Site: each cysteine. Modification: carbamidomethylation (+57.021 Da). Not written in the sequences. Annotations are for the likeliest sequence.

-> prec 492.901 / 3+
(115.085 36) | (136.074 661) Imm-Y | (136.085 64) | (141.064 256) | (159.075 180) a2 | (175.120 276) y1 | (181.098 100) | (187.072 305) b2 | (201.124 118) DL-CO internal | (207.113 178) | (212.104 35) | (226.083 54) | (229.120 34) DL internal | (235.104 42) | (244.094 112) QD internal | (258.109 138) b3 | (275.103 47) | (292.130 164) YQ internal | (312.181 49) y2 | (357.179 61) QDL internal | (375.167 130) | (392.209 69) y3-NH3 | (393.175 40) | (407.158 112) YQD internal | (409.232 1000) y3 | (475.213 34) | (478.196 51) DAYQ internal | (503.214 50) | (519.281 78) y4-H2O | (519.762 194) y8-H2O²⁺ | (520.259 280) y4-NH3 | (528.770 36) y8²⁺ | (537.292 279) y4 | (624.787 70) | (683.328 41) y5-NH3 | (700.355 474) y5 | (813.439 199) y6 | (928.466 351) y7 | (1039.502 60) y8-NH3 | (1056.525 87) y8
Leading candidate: ADAYQDLYQPHR (confidence 0.99)
Mods: none; Chemical formula: C65H93N19O21; Theoretical neutral mass: 1475.6793 Da; Matched intensity: 83%; Cleavages seen: 10 of 11; Source protein: Voltage-dependent L-type calcium channel subunit beta-3 (CACNB3, P54284); Position in protein: 430-441; Species: Homo sapiens; Measured neutral mass: 1475.681 Da; Stretches of unproven order: A1-D2

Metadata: The sample analysed here came from Homo sapiens. MS/MS fragmentation: HCD.